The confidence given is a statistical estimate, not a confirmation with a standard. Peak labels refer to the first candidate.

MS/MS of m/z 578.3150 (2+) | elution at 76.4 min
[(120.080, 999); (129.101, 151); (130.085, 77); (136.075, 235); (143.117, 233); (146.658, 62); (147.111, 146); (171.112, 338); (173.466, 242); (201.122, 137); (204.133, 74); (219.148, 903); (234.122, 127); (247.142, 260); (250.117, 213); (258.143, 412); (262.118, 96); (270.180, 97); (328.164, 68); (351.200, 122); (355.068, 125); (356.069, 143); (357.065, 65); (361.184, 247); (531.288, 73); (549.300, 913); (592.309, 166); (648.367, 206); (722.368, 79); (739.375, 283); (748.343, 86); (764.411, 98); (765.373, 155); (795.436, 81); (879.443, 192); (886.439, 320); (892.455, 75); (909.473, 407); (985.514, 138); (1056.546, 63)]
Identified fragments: y1 +K at 147.111, y2 +G at 204.133, y3 +F at 351.200, y5 +PT at 549.300, y6 +V at 648.367, y7 +F at 795.436, y8 +N at 909.473, b2 +FV at 247.142, b3 +N at 361.184, y1-18 at 129.101, y1-17 at 130.085, y5-18 at 531.288, y8-17 at 892.455, a2 at 219.148, internal-NF-28 at 234.122, internal-NF at 262.118, immonium F at 120.080
Rank 1: FVNFVPTFGK (prob. 99%)
Modifications: none
Molecular formula: C58H82N12O13
Precursor mass error: +2.6 ppm
Explained intensity: 56%
Bonds covered: 7 of 9
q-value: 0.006
Observed mass: 1154.615 Da
Residues whose order the peaks leave open: F1-V2, P6-T7

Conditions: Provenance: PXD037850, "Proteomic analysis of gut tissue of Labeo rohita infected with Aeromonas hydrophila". The sample comes from Labeo rohita. Experimental condition: material: intestine tissue; treatment: vehicle (PBS injection); time: 48 hours post infection. The protein sample was treated with trypsin for digestion. Fragmentation by HCD; spectra measured on Orbitrap Fusion.